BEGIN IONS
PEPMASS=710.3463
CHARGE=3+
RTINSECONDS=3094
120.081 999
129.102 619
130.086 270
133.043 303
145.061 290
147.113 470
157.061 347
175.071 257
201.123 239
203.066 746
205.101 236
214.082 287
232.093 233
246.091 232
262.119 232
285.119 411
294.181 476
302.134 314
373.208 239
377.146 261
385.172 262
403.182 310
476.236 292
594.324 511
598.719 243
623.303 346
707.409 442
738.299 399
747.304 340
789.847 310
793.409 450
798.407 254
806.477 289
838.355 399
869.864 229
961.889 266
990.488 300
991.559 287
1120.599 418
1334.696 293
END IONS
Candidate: SDVTMNFDVENAVLGKDFK (high)
Modified residues: none; Formula: C93H145N23O32S; Calculated mass: 2128.0147 Da; Intensity explained: 58%; Bond coverage: 12 of 18; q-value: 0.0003; Protein match: Coagulation factor XIII A chain (F13a1, Q8BH61); Protein's organism: Mus musculus; Neutral mass: 2128.017 Da; Residues whose order the peaks leave open: S1-D2, N6-F7, D8-V9, N11-A12, G15-D17
Peak labels:
  120.081 immonium F
  129.102 y1-H2O
  130.086 y1-NH3
  147.113 y1
  175.071 a2
  201.123 int VT
  203.066 b2
  246.091 int MN
  262.119 int NF
  294.181 y2
  302.134 b3
  377.146 int NFD
  385.172 b4-H2O
  403.182 b4
  594.324 y5
  707.409 y6
  798.407 y14++
  806.477 y7
  991.559 y9
  1120.599 y10
  1334.696 y12

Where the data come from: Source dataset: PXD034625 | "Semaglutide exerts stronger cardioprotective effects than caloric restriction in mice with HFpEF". Organism(s): Mus musculus. Recorded for this sample: material: blood plasma. Digestion: trypsin. Fragmentation = HCD.